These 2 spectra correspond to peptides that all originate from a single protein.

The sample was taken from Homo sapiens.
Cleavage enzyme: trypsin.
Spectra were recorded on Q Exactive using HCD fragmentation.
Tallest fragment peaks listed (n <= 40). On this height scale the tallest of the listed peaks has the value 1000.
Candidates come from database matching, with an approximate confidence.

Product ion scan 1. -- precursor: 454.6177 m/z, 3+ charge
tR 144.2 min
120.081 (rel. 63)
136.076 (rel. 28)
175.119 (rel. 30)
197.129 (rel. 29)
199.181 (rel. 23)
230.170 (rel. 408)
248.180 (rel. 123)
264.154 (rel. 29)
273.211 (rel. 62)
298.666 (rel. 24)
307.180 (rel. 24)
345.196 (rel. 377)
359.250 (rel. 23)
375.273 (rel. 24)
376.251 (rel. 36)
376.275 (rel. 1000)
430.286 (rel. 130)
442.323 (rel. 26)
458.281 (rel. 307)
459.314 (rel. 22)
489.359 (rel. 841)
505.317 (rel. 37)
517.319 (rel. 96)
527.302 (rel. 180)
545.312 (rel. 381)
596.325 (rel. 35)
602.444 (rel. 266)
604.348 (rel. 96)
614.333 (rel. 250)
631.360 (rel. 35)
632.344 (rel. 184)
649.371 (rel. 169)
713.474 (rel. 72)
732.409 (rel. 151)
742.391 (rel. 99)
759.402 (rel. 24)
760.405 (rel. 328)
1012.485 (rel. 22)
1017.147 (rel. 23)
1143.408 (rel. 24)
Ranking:
1. (+229.16)-DLSSQLLK(+229.16) (confidence 0.99)
What each peak is: [(376.275, "y1"), (489.359, "y2"), (230.170, "cleaved tag"), (545.312, "b3"), (345.196, "b1"), (760.405, "b5"), (458.281, "b2"), (602.444, "y3"), (614.333, "b4-H2O"), (632.344, "b4"), (527.302, "b3-H2O"), (732.409, "a5"), (430.286, "a2"), (742.391, "b5-H2O"), (604.348, "a4"), (517.319, "a3"), (713.474, "y4-NH3"), (359.250, "y1-NH3")]

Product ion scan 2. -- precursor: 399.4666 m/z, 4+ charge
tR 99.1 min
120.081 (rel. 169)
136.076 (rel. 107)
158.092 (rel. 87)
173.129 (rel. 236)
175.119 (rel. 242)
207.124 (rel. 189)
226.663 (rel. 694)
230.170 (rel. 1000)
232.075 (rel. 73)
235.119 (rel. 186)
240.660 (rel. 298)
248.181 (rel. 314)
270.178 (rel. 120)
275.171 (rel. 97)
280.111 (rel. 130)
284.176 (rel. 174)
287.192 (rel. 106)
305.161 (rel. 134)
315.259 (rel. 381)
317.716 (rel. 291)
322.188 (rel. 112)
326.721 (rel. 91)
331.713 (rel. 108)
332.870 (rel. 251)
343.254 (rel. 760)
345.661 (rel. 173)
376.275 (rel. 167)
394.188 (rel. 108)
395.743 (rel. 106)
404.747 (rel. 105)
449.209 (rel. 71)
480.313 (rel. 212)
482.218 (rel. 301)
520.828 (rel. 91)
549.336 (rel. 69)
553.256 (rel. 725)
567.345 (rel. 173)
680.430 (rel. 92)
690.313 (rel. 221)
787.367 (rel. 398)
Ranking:
1. (+229.16)-LHSLQPHAC(+57.02)FR (confidence 0.99)
What each peak is: [(230.170, "cleaved tag"), (343.254, "b1"), (553.256, "y4"), (787.367, "y6"), (315.259, "a1"), (482.218, "y3"), (240.660, "b2^2"), (175.119, "y1"), (690.313, "y5"), (480.313, "b2"), (207.124, "PH-CO internal"), (235.119, "PH internal"), (284.176, "b3^2"), (345.661, "y5^2"), (567.345, "b3"), (120.081, "imm(F)"), (305.161, "y2-NH3"), (322.188, "y2"), (394.188, "y6^2"), (331.713, "b4-H2O^2"), (395.743, "b5-H2O^2"), (404.747, "b5^2"), (275.171, "b3-H2O^2"), (680.430, "b4"), (158.092, "y1-NH3"), (232.075, "AC(+57.02) internal"), (549.336, "b3-H2O")]

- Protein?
  Cytoplasmic dynein 1 heavy chain 1 (DYNC1H1, Q14204).